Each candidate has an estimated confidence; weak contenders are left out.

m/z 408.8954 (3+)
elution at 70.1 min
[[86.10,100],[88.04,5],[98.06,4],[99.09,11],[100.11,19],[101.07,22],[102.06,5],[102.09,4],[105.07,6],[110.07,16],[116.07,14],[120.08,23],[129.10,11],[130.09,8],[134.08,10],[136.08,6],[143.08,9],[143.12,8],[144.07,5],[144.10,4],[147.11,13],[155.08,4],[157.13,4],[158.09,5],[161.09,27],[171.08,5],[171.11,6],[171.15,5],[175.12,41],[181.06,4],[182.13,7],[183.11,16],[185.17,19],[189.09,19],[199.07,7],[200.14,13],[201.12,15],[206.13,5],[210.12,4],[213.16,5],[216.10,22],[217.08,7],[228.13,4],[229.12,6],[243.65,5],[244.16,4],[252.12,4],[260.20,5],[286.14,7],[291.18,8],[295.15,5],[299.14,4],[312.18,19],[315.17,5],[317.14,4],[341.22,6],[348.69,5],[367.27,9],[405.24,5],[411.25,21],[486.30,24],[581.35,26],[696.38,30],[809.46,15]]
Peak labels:
* 175.12 = y1
* 312.18 = y2
* 411.25 = y3
* 206.13 = y3^2
* 581.35 = y5
* 291.18 = y5^2
* 696.38 = y6
* 348.69 = y6^2
* 809.46 = y7
* 405.24 = y7^2
* 189.09 = b2
* 317.14 = b3
* 158.09 = y1-17
* 295.15 = y2-17
* 171.08 = b2-18
* 299.14 = b3-18
* 161.09 = a2
* 143.12 = internal-GL-28
* 171.11 = internal-GL
* 185.17 = internal-VI-28
* 200.14 = internal-QV-28
* 201.12 = internal-ID-28
* 213.16 = internal-VI
* 216.10 = internal-SQ
* 228.13 = internal-QV
* 229.12 = internal-ID
* 286.14 = internal-IDG
* 315.17 = internal-SQV
* 341.22 = internal-QVI
* 86.10 = immonium L/I
* 88.04 = immonium D
* 101.07 = immonium Q
* 110.07 = immonium H
Suggested sequence: TSQVIDGLVHR
Reliability: 99%
Molecular formula: C52H89N17O17
Calculated mass: 1223.6622 Da
Backbone bonds with an ion: 8 of 10
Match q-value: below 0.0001
Protein match: Innexin-2 (inx-2, Q9U3K5)
Location: 347-357
Species: Caenorhabditis elegans
Precursor neutral mass: 1223.664 Da
Order not shown by the fragments: T1-S2, G7-L8

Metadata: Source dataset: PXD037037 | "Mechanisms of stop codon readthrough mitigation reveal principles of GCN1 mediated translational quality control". Species in the dataset: Caenorhabditis elegans and Homo sapiens. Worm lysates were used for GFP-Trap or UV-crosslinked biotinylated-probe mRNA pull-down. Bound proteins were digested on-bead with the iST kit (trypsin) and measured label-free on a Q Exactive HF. Proteins were digested with trypsin. Mass spectrometer Q Exactive HF, fragmentation HCD.